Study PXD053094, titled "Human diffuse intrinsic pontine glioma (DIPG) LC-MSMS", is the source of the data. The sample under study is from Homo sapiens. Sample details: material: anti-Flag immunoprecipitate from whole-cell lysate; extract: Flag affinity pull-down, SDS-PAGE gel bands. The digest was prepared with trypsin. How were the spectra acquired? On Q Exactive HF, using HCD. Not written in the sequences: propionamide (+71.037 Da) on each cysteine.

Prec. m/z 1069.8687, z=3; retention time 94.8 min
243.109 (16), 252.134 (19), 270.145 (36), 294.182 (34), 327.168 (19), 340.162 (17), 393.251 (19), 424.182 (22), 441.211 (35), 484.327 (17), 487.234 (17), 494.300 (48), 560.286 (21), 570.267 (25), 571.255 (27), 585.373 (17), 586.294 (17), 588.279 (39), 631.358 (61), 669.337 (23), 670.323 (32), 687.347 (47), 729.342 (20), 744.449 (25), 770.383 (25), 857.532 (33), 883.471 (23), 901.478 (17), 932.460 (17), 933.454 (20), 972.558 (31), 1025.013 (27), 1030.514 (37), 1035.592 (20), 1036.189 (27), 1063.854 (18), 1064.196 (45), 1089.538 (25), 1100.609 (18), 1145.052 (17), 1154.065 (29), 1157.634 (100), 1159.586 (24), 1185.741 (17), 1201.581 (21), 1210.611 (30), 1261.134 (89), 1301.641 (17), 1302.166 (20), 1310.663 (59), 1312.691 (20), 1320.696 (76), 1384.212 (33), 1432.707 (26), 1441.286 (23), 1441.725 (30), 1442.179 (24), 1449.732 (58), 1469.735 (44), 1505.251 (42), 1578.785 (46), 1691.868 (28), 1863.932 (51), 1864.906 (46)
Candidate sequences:
1. TPAGNFVTLEEGKGDLEEYGQDLLHTVFK (99%)
Elemental formula: C144H219N35O48; Share of listed intensity explained: 84%; Bond coverage: 25 of 28; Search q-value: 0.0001; Source protein: Nicotinamide phosphoribosyltransferase (NAMPT, P43490); Residues: 435-463; Taxon: Homo sapiens; Measured neutral mass: 3206.584 Da; Residues the ladder does not order: G12-K13, G14-D15, F28-K29
Annotation:
  243.109 AGN internal
  252.134 b3-18
  270.145 b3
  294.182 y2
  327.168 b4
  340.162 PAGN internal
  393.251 y3
  424.182 b5-17
  441.211 b5
  487.234 PAGNF internal
  494.300 y4
  560.286 a6
  570.267 b6-18
  571.255 b6-17
  588.279 b6
  631.358 y5
  669.337 b7-18
  670.323 b7-17
  687.347 b7
  744.449 y6
  770.383 b8-18
  857.532 y7
  883.471 b9-18
  901.478 b9
  932.460 y16^2+
  972.558 y8
  1025.013 y18^2+
  1030.514 b10
  1036.189 y28^3+
  1063.854 parent-18^3+
  1064.196 parent-17^3+
  1089.538 y19^2+
  1100.609 y9
  1145.052 y20-18^2+
  1154.065 y20^2+
  1157.634 y10
  1210.611 y21^2+
  1261.134 y22^2+
  1301.641 y23-18^2+
  1302.166 y23-17^2+
  1310.663 y23^2+
  1320.696 y11
  1384.212 y24^2+
  1432.707 y12-17
  1449.732 y12
  1469.735 y26^2+
  1505.251 y27^2+
  1578.785 y13
  1691.868 y14
  1863.932 y16